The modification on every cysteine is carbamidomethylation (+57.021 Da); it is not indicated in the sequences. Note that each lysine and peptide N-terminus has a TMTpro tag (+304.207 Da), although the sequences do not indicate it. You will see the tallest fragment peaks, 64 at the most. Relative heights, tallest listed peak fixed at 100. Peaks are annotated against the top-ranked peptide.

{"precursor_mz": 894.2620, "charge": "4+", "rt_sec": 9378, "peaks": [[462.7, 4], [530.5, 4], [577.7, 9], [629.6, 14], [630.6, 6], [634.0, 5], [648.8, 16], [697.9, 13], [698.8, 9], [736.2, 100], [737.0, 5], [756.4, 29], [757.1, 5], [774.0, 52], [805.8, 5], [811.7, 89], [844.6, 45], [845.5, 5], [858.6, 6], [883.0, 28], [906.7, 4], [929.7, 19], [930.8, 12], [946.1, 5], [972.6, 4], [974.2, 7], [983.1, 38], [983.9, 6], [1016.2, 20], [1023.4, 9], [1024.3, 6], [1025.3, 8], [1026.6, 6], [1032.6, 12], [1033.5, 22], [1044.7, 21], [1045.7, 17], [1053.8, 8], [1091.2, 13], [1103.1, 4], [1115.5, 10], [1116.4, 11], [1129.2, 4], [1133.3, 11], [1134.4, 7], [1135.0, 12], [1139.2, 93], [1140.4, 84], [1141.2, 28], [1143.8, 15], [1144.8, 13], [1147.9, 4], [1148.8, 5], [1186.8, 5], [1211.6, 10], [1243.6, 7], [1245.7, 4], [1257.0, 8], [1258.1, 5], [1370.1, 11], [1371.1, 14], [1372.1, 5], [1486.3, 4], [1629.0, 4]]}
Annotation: y4 = 530.5, y5 +V = 629.6, y7 +ND = 858.6, y8 +A = 929.7, y9 +D = 1044.7, y10 +V = 1143.8, y12 +LL = 1370.1, y15++ +KFD = 1032.6, y18++ +LED = 1211.6, b3++ +SKV = 462.7, b5++ +TE = 577.7, b6++ +L = 634.0, b8++ +ED = 756.4, b11+++ +KFD = 736.2, b14+++ +LLV = 844.6, b21+++ = 1091.2, y9-H2O = 1026.6, y5 M+1 = 630.6, y8 M+1 = 930.8, y9 M+1 = 1045.7, y10 M+1 = 1144.8
Peptide call: SKVTELEDKFDLLVDANDVILER 99%
Mods: only the fixed ones | Molecular formula: C141[13C]21H268N32[15N]6O50 | Monoisotopic mass: 3573.0123 Da | Share of listed intensity explained: 35% | Backbone bonds with an ion: 12 of 22 | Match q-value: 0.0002 | Order not shown by the fragments: S1-V3, T4-E5, E7-D8, K9-D11, N17-D18, E22-R23

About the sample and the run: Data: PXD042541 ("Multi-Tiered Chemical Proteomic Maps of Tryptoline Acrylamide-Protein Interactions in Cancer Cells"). Sample from Homo sapiens. Recorded for this sample: strain: Ramos; material: cells. Protease for the digest: trypsin. Fragmentation by CID. Expect fragment mass errors of up to 0.5 m/z.